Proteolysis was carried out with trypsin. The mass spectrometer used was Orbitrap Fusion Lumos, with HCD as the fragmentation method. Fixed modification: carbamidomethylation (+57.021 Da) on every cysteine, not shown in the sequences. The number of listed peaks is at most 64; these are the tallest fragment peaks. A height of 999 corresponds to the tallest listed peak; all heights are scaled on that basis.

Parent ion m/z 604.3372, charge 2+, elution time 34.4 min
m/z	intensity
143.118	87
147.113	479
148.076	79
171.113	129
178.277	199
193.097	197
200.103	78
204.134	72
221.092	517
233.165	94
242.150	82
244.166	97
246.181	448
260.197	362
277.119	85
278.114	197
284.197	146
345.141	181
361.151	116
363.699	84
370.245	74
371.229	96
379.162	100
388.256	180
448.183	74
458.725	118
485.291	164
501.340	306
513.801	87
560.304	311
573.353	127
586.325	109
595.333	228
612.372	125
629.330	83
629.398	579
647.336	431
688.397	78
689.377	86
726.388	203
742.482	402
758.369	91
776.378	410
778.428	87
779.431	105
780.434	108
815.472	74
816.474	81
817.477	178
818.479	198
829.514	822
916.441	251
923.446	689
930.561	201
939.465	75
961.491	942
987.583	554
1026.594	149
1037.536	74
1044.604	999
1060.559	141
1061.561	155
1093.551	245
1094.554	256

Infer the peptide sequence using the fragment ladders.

The 2+ precursor ion, m/z 604.3372, has neutral mass 1206.660 Da.

y ions, from the C-terminus, starting at water plus a proton (19.018):
y1 147.113: +128.095 = K
y2 260.197: +113.084 = L/I
y3 388.256: +128.059 = Q
y4 501.340: +113.084 = L/I
y5 629.398: +128.058 = Q
y6 742.482: +113.084 = L/I
y7 829.514: +87.032 = S
y8 930.561: +101.047 = T
y9 987.583: +57.022 = G
y10 1044.604: +57.021 = G
Interval from the last y ion to the full peptide (MH+): 163.06 = Y

The b series goes from the N-terminus, and its starting value is a proton (1.007):
b2 221.092: +220.085 = possibly G + Y (order not shown)
b3 278.114: +57.022 = G
b4 379.162: +101.048 = T
b 1061.561: +682.399 = an unresolved gap
Subtracting water and the last b ion from MH+: 128.10 = K

Spectrum assigned to YGGTSIQLQLK (calc. 1206.661 Da). The ladders do not distinguish L from I.

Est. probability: 99%
Assigned peaks:
147.113  y1
193.097  a2
221.092  b2
242.150  internal IQ
260.197  y2
278.114  b3
361.151  b4-H2O
370.245  y3-H2O
371.229  y3-NH3
379.162  b4
388.256  y3
448.183  b5-H2O
485.291  y9-H2O++
501.340  y4
513.801  y10-H2O++
595.333  parent-H2O++
612.372  y5-NH3
629.398  y5
742.482  y6
829.514  y7
930.561  y8
987.583  y9
1026.594  y10-H2O
1044.604  y10
1061.561  b10